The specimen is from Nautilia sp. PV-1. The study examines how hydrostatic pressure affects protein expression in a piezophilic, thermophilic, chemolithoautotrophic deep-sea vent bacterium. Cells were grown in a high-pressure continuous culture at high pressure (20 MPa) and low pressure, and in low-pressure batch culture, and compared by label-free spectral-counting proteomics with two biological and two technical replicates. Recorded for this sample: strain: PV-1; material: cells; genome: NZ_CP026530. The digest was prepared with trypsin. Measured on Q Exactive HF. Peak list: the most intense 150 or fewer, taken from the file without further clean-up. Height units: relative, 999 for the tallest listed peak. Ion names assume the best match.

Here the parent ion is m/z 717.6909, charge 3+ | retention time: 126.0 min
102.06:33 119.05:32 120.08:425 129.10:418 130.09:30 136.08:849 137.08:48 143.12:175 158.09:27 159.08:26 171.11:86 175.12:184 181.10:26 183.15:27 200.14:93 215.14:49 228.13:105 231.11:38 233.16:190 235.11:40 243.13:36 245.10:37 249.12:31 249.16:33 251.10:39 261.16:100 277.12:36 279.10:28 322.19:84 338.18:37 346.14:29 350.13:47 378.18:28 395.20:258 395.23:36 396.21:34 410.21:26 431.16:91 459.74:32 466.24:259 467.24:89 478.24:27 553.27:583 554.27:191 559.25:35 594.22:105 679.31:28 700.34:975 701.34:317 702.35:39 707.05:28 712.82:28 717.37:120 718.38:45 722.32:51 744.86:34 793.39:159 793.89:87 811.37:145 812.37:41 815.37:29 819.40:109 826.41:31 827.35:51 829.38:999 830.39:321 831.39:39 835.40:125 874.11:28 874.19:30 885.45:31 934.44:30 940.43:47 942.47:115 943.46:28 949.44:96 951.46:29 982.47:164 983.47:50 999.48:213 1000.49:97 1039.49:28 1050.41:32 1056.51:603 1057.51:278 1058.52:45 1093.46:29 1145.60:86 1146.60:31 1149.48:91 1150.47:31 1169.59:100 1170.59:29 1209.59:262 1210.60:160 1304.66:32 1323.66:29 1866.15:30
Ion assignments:
- y1, 175.12
- y2, 338.18
- y3, 395.20
- y4, 466.24
- y5, 553.27
- y6, 700.34
- y7, 829.38
- y8, 942.47
- y9, 999.48
- y10, 1056.51
- y11, 1169.59
- b2, 261.16
- b7, 819.40
- b7^2, 410.21
- b8, 982.47
- b11, 1209.59
- y1-NH3, 158.09
- y3-NH3, 378.18
- y7-H2O, 811.37
- b11-CH4SO, 1145.60
- b12-H2O, 1304.66
- a2, 233.16
- int LG-CO, 143.12
- int SA, 159.08
- int LG, 171.11
- int IE-CO, 215.14
- int LGG, 228.13
- int FS, 235.11
- int IE, 243.13
- int PM(+15.99), 245.10
- int EF-CO, 249.12
- int EF, 277.12
- int GEY, 350.13
- int PM(+15.99)GE, 431.16
- int PM(+15.99)GEY, 594.22
- imm(E), 102.06
- imm(F), 120.08
- imm(Y), 136.08
- imm(Y) iso1, 137.08
- y3 iso1, 396.21
- y4 iso1, 467.24
- y5 iso1, 554.27
- y6 iso1, 701.34
- y6 iso2, 702.35
- y7-H2O iso1, 812.37
- y7 iso1, 830.39
- y7 iso2, 831.39
- b8 iso1, 983.47
- y9 iso1, 1000.49
- y10 iso1, 1057.51
- y10 iso2, 1058.52
- b11-CH4SO iso1, 1146.60
- y11 iso1, 1170.59
- b11 iso1, 1210.60
Sequences that fit: {"FLKPM(+15.99)GEYLGGIEFSAGYR": 0.99}
Modified residues: oxidation on M5 | Formula: C100H147N23O28S | Theoretical neutral mass: 2150.0507 Da | Error: +0.1 ppm | Matched intensity: 80% | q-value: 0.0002 | Protein match: Ni/Fe-hydrogenase, B-type cytochrome subunit (cybH, B9L8N4) | Location: 3-21 | Measured neutral mass: 2150.051 Da